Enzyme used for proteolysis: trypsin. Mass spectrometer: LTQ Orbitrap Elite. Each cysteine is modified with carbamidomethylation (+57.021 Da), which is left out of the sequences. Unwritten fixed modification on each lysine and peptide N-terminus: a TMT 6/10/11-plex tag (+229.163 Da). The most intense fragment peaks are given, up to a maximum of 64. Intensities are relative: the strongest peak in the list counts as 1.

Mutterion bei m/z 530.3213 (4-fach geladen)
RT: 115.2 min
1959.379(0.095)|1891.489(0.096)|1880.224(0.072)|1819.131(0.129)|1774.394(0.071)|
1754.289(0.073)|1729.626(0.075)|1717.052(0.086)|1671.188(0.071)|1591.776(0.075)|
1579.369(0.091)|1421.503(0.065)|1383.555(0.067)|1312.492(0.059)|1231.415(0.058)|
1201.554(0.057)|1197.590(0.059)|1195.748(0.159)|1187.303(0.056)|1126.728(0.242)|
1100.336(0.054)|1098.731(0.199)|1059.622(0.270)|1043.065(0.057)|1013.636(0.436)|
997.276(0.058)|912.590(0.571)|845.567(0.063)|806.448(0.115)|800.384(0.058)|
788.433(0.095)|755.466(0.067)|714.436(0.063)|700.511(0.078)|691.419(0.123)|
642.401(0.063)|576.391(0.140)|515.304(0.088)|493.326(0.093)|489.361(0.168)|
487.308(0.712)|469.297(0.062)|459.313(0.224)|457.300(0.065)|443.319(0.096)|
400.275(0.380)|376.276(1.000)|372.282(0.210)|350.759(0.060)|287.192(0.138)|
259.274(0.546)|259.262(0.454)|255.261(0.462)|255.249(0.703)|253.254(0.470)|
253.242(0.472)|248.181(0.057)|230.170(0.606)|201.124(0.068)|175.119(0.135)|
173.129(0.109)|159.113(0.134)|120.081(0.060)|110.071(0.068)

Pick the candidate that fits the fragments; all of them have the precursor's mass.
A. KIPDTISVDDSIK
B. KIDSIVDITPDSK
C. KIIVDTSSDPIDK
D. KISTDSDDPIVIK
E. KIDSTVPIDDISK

A

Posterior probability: 99%
What each peak is: 376.276 [y1] | 230.170 [intact tag] | 912.590 [b4] | 1013.636 [b5] | 1126.728 [b6] | 1098.731 [a6] | 489.361 [y2] | 1195.748 [b7-H2O] | 576.391 [y3] | 691.419 [y4] | 806.448 [y5] | 788.433 [y5-H2O] | 700.511 [b2] | 714.436 [b9++] | 350.759 [b2++]